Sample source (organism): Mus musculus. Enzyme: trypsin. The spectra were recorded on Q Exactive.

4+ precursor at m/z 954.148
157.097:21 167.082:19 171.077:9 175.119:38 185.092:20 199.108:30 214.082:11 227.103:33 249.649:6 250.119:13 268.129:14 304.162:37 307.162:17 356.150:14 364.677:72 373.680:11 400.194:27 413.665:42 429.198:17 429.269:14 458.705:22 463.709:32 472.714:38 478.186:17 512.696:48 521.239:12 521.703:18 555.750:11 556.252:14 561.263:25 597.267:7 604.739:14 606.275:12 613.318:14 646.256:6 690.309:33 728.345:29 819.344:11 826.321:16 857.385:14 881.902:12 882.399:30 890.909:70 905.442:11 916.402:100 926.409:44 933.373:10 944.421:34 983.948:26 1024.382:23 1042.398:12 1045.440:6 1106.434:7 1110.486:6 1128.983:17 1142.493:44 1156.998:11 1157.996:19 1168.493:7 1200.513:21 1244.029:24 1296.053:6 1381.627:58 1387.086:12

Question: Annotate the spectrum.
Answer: 175.119 [y1 +R], 304.162 [y2 +E], 561.263 [y4 +QE], 690.309 [y5 +E], 819.344 [y6 +E], 916.402 [y7 +P], 458.705 [y7++], 1045.440 [y8 +E], 1142.493 [y9 +P], 1381.627 [y12 +PAA], 890.909 [y15++ +QRD], 983.948 [y17++ +AD], 1156.998 [y21++], 1200.513 [y22++ +S], 1244.029 [y23++ +S], 429.269 [b2 +[+144.1021]-QR], 356.150 [b4++ +S[+79.9663]D], 826.321 [b5 +D], 413.665 [b5++], 478.186 [b6++ +E], 1042.398 [b7 +S], 521.703 [b7++], 881.902 [y15-H2O++], 882.399 [y15-NH3++], 249.649 [b3-H3PO4++], 613.318 [b4-H3PO4], 307.162 [b4-H3PO4++], 728.345 [b5-H3PO4], 364.677 [b5-H3PO4++], 857.385 [b6-H3PO4], 429.198 [b6-H3PO4++], 944.421 [b7-H3PO4], 1024.382 [b7-H2O], 472.714 [b7-H3PO4++], 512.696 [b7-H2O++], 521.239 [b8-H3PO4++], 604.739 [b9-H2O++], 1110.486 [b20-H3PO4++], 157.097 [internal SP-CO], 167.082 [internal SP-H2O], 185.092 [internal SP], 199.108 [internal PE-CO], 227.103 [internal PE], 400.194 [internal DQR]

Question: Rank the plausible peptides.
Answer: [+144.1021]-QRS[+79.9663]DDESPSTSSGSSDADQRDPAAPEPEEQEER 0.99